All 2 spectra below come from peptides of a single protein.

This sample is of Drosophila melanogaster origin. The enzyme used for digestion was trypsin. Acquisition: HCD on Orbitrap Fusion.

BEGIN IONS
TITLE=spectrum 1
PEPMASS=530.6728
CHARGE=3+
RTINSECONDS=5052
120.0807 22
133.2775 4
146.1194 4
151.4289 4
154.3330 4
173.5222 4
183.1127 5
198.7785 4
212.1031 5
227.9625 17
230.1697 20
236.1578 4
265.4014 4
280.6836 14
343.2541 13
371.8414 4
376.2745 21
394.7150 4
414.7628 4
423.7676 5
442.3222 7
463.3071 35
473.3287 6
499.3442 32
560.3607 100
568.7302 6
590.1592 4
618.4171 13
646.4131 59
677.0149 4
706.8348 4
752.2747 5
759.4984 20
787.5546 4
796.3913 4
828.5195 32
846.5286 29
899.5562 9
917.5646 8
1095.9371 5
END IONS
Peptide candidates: {"[+229.1629]-LVGFISAIPSK[+229.1629]": "almost certain, 99%"}
Marked peaks: 560.3607 y3; 646.4131 b4; 463.3071 y2; 499.3442 b3; 828.5195 b6-H2O; 846.5286 b6; 120.0807 immonium F; 376.2745 y1; 230.1697 cleaved tag; 759.4984 b5; 280.6836 y3++; 618.4171 a4; 343.2541 b1; 899.5562 b7-H2O; 917.5646 b7; 442.3222 b2

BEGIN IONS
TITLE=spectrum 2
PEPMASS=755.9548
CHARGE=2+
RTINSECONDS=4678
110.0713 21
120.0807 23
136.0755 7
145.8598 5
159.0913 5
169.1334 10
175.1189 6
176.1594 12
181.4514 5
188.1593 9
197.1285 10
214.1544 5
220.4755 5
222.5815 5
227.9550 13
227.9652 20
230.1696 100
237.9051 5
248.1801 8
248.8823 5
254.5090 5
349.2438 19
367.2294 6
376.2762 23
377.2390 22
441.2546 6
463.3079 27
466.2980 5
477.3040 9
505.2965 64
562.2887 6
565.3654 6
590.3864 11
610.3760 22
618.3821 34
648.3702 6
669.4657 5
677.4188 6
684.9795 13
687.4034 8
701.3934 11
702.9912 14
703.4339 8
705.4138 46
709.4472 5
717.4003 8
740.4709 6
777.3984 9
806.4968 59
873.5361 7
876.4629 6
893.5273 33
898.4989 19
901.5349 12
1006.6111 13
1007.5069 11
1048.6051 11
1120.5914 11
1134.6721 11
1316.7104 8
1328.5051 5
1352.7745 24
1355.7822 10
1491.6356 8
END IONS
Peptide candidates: {"[+229.1629]-FQLSPVFSK[+229.1629]": "almost certain, 99%"}
Marked peaks: 230.1696 cleaved tag; 505.2965 b2; 806.4968 y5; 705.4138 b4; 618.3821 b3; 893.5273 y6; 463.3079 y2; 120.0807 immonium F; 376.2762 y1; 610.3760 y3; 377.2390 b1; 349.2438 a1; 1006.6111 y7; 901.5349 b6; 590.3864 a3; 1134.6721 y8; 1048.6051 b7; 169.1334 internal PV-CO; 197.1285 internal PV; 477.3040 a2; 687.4034 b4-H2O; 873.5361 a6; 677.4188 a4; 709.4472 y4

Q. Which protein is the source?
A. Glycylpeptide N-tetradecanoyltransferase (Nmt, O61613).

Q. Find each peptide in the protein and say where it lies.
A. LVGFISAIPSK (198-208), FQLSPVFSK (336-344).

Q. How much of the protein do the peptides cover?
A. covered=20; length=472 residues; coverage=4%